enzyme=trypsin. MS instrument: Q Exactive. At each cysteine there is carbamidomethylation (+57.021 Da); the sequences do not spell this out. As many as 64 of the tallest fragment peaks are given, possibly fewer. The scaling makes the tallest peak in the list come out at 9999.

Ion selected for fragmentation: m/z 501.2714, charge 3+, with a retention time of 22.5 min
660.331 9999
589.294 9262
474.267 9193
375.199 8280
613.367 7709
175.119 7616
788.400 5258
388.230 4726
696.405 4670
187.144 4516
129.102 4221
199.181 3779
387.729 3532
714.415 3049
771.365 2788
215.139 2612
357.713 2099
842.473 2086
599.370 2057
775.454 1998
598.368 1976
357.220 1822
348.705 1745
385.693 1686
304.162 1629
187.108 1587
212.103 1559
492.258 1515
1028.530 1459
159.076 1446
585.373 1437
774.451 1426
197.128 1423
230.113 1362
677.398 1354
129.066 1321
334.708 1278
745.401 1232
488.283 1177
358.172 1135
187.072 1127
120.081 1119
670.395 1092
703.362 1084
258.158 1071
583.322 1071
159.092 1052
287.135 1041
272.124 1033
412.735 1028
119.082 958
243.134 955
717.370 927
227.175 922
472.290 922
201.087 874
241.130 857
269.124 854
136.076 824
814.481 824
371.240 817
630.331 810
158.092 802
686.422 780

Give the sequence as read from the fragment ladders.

The precursor ion at m/z 501.2714 carries charge 3+, so its neutral mass is 1500.792 Da.

y ladder, read from the C-terminal end, beginning with water plus a proton (19.018):
y1 175.119: +156.101 = R
y2 304.162: +129.043 = E
y3 375.199: +71.037 = A
y4 474.267: +99.068 = V
y5 589.294: +115.027 = D
y6 660.331: +71.037 = A
Step from the last y ion to MH+: 841.47 = residues left unassigned

b ions: N-terminus first, starting mass one proton (1.007):
b2 258.158: +257.151 = a gap that fits E + K, or R + T (order open)
b3 371.240: +113.082 = L/I
b5 613.367: +242.127 = a gap that fits E + L/I, or K + N (order open)
b6 714.415: +101.048 = T
b7 842.473: +128.058 = Q
b9 1028.530: +186.057 = a gap that fits A + D, or E + G (order open)

Partial sequence: <257.151>L<242.127>TQADVAER. Each L may be isoleucine.

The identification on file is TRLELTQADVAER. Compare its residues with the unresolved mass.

The gap of 257.151 is TR, calculated 257.149.
The gap of 242.127 is EL, calculated 242.127.
Total: 1500.790 Da calculated, 1500.792 Da from the precursor.

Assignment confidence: 0.99
Interpreted peaks:
- y1-NH3, 158.092
- internal-AD-CO, 159.076
- y1, 175.119
- internal-AD, 187.072
- internal-LT-CO, 187.144
- internal-LT-H2O, 197.128
- internal-AE, 201.087
- internal-TQ-H2O, 212.103
- internal-LT, 215.139
- internal-TQ, 230.113
- b2-NH3, 241.130
- internal-LE, 243.134
- b2, 258.158
- y2-NH3, 287.135
- y2, 304.162
- b6-H2O²⁺, 348.705
- b6²⁺, 357.713
- y3-NH3, 358.172
- b3, 371.240
- y3, 375.199
- y7-H2O²⁺, 385.693
- b7-H2O²⁺, 412.735
- y4, 474.267
- a5, 585.373
- y5, 589.294
- b5, 613.367
- y6, 660.331
- a6, 686.422
- b6-H2O, 696.405
- b6, 714.415
- y7-NH3, 771.365
- a7, 814.481
- b7, 842.473
- b9, 1028.530